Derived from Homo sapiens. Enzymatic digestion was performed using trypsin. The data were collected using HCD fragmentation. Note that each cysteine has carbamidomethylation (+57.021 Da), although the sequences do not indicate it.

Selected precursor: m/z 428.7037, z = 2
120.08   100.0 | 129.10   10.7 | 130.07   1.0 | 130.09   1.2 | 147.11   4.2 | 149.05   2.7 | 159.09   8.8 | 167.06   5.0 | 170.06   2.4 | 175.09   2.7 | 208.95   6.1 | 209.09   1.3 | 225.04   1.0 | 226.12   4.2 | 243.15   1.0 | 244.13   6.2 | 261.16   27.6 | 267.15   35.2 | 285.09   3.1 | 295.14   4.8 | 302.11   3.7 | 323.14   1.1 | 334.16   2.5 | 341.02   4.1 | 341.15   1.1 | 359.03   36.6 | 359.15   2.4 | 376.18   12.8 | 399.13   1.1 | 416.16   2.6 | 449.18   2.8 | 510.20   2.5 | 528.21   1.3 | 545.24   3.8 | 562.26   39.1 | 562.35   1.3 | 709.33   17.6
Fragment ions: 147.11 -> y1 +K | 261.16 -> y2 +N | 376.18 -> y3 +D | 562.26 -> y4 +W | 709.33 -> y5 +F | 295.14 -> b2 +FF | 129.10 -> y1-H2O | 130.09 -> y1-NH3 | 243.15 -> y2-H2O | 244.13 -> y2-NH3 | 359.15 -> y3-NH3 | 545.24 -> y4-NH3 | 267.15 -> a2 | 302.11 -> internal-WD | 334.16 -> internal-FW | 416.16 -> internal-WDN | 449.18 -> internal-FWD | 120.08 -> imm. F | 159.09 -> imm. W
Leading candidate: FFWDNK - high
Modified residues: none; Chemical formula: C43H53N9O10; Error: +1.5 ppm; Matched intensity: 78%; Bond coverage: 5 of 5; Species: Homo sapiens; Order not shown by the fragments: none